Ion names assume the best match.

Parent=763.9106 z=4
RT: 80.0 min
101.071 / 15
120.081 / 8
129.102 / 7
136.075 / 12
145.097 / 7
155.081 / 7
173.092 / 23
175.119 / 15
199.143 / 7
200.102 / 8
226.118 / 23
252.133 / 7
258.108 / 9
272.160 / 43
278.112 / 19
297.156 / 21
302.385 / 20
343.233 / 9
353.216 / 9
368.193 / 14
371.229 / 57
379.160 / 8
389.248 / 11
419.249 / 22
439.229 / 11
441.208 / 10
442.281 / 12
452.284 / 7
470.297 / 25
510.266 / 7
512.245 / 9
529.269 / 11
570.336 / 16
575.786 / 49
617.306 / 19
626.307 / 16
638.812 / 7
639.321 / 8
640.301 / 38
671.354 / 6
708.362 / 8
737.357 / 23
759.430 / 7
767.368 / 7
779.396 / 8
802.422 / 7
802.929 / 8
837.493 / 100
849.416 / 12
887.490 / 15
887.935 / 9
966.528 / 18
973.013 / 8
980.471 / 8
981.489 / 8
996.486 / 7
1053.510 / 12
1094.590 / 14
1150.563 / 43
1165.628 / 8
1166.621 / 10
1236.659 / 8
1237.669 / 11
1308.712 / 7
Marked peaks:
175.12 y(1)
442.28 y(4)
570.34 y(5)
837.49 y(8)
419.25 y(8)²⁺
966.53 y(9)
1094.59 y(10)
1165.63 y(11)
1236.66 y(12)
802.42 y(16)²⁺
173.09 b(2)
272.16 b(3)
371.23 b(4)
470.30 b(5)
155.08 b(2)-H2O
353.22 b(4)-H2O
452.28 b(5)-H2O
145.10 a(2)
343.23 a(4)
199.14 int. VV
200.10 int. QA
226.12 int. PQ
258.11 int. QE
297.16 int. AQP
368.19 int. AQPA
439.23 int. PQAAA
441.21 int. PQSQ
510.27 int. PQAAAA
512.25 int. PQSQA
640.30 int. PQSQAQ
101.07 Imm-Q
802.93 y(16)²⁺ M+1
1166.62 y(11) M+1
1237.67 y(12) M+1
Candidate: TAVVVPQSQAQPATAPQAAAAQEPGIQAPVR (probable)
Modifications: none
Elemental formula: C132H218N40O43
Monoisotopic mass: 3051.6101 Da
Intensity explained: 61%
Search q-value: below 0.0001
Source protein: AP2 associated kinase 1 (Aak1, A0A571BDM4)
Species: Mus musculus
Precursor neutral mass: 3051.613 Da
Stretches of unproven order: T1-A2, P6-A15, P16-A19, P24-I26, A28-V30

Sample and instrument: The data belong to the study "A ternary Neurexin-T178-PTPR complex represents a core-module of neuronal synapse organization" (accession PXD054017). The study's record names Mus musculus and Rattus norvegicus. Recorded for this sample: material: brain membrane fraction; treatment: none (input membranes); method: Q Exactive HF-X, HCD top25. Proteolytic enzyme: trypsin. The spectra were recorded with HCD fragmentation.